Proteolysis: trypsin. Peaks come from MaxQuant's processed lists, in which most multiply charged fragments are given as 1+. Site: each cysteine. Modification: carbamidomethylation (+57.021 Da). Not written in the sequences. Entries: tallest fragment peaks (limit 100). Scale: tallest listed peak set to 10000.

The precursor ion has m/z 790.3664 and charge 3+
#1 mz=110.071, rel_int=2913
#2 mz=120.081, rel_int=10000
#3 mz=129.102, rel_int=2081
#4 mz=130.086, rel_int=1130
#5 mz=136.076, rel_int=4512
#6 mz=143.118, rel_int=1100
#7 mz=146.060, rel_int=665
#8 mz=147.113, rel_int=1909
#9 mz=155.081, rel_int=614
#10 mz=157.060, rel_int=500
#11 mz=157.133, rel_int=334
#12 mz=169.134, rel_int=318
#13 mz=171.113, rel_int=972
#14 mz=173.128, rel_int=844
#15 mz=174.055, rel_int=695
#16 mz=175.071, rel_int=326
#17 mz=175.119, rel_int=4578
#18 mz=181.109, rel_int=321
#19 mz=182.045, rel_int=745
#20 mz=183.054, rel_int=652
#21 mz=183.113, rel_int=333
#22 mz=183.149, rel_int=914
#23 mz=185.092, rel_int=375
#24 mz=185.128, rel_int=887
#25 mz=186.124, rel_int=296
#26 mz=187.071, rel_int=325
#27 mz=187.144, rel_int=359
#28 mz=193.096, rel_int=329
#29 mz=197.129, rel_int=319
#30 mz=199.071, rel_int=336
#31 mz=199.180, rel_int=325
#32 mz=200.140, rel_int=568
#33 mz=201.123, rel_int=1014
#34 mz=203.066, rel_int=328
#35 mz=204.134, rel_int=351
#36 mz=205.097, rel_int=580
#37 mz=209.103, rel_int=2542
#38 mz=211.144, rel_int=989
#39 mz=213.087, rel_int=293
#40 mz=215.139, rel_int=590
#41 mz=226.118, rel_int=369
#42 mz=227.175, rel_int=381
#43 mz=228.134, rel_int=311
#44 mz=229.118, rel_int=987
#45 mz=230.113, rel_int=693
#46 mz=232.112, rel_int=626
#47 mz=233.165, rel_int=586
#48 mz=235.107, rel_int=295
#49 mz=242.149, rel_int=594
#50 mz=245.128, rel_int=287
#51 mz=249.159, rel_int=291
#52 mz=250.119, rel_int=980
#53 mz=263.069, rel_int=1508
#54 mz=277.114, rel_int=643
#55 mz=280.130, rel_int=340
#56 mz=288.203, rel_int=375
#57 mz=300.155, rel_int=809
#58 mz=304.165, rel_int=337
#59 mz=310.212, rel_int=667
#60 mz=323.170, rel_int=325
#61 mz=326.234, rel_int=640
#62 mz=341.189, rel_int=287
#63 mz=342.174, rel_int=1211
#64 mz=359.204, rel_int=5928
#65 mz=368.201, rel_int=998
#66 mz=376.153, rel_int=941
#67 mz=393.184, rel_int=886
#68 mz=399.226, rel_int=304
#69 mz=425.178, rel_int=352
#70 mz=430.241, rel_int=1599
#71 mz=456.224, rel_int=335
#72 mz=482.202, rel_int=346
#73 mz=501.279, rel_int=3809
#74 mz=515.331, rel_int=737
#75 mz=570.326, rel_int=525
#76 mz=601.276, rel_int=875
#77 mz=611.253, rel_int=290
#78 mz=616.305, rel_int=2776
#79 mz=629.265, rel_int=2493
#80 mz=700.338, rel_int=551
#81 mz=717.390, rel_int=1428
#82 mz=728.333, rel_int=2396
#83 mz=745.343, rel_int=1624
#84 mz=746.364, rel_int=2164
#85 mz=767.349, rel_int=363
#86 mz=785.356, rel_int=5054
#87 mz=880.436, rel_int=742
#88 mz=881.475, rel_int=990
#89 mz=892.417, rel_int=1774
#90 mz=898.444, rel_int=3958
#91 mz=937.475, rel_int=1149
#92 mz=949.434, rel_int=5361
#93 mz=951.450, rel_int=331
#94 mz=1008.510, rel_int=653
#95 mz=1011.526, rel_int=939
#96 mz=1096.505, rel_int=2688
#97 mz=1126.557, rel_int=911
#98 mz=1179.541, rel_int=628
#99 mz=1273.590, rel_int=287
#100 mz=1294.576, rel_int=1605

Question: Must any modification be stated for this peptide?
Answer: Yes (oxidation on M12).

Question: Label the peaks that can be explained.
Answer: 175.119 (y1); 359.204 (y3); 430.241 (y4); 501.279 (y5); 616.305 (y6); 745.343 (y7); 892.417 (y8); 949.434 (y9); 1096.505 (y10); 209.103 (b2); 425.178 (b4); 482.202 (b5); 629.265 (b6); 728.333 (b7); 785.356 (b8); 393.184 (b8++); 898.444 (b9); 1011.526 (b10); 1126.557 (b11); 1273.590 (b12); 245.128 (y2-NH3); 341.189 (y3-H2O); 342.174 (y3-NH3); 1179.541 (y11-CH4SO); 1294.576 (y12-CH4SO); 611.253 (b6-H2O); 767.349 (b8-H2O); 880.436 (b9-H2O); 181.109 (a2); 601.276 (a6); 700.338 (a7); 143.118 (internal GI-CO); 171.113 (internal GI); 185.092 (internal PS); 187.071 (internal DA); 199.180 (internal IL-CO); 201.123 (internal LD-CO); 205.097 (internal GF); 227.175 (internal IL); 229.118 (internal LD); 263.069 (internal DM(ox)); 304.165 (internal GFV); 376.153 (internal LDM(ox)); 399.226 (internal GILD); 110.071 (immonium H); 120.081 (immonium F)

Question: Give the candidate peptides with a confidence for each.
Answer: HATDGFVGILDM(ox)FGFEDAAPSR
Estimated probability: 0.99

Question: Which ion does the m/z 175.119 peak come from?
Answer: mz=175.119; ion=y1; description=the last residue (R), charge 1+

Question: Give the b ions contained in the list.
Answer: b2, b4, b5, b6, b7, b8, b9, b10, b11 and b12.